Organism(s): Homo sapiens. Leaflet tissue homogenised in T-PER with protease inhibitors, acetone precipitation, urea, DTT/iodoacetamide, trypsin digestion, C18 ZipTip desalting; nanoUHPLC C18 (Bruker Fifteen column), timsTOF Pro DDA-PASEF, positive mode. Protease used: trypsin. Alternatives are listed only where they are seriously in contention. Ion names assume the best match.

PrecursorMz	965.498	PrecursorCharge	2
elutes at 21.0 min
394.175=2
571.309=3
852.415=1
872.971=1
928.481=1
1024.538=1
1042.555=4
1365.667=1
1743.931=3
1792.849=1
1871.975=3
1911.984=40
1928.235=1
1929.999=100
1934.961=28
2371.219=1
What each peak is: 1042.56 is y9+, 1743.93 is y15+, 928.48 is y8-NH3+, 1024.54 is y9-H2O+, 394.18 is b3-H2O+, 1930.00 is p+
Leading candidate: [+57.0215]-EPQVYTLPPSRDELTK (confidence 35%) or none of these (confidence 65%)
Measured neutral mass: 1928.981 Da